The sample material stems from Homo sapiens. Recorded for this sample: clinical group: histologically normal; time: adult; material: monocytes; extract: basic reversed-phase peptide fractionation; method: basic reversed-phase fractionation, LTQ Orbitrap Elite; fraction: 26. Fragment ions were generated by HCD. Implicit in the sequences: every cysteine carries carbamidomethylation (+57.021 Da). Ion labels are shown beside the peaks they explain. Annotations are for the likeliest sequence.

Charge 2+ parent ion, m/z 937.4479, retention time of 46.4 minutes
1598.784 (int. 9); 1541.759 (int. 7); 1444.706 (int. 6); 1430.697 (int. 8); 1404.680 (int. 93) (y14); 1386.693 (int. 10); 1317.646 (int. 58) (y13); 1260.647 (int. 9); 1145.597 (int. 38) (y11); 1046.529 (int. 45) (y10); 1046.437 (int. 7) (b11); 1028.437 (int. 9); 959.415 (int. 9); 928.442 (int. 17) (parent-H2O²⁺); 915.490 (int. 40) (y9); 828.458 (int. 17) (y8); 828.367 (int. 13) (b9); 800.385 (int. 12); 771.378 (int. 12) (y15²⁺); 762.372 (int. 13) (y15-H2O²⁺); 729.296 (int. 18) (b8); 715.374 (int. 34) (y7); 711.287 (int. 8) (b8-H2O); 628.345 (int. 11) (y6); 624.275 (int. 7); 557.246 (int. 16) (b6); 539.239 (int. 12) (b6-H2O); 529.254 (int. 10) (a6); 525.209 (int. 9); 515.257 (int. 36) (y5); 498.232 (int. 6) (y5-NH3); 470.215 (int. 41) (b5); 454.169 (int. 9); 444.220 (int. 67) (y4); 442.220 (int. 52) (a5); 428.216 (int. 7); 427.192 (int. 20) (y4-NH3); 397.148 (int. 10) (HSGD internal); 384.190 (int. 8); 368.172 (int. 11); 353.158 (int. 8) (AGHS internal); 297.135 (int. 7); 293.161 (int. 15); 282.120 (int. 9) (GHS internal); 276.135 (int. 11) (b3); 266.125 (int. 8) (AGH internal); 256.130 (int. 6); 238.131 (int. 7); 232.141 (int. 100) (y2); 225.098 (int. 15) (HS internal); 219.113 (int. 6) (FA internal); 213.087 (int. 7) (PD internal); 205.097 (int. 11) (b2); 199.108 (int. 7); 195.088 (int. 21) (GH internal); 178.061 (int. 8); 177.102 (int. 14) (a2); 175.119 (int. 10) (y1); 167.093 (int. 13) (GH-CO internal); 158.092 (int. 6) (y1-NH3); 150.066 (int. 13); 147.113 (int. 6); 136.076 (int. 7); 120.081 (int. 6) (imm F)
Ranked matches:
1. GFAGHSGDVMSLSLAPDGR | very strong
PTMs: none | Elemental formula: C79H124N24O27S | Cleavages seen: 15 of 18 | From protein: Guanine nucleotide-binding protein G(I)/G(S)/G(T) subunit beta-2 (GNB2, P62879) | Residues: 179-197 | Taxon: Homo sapiens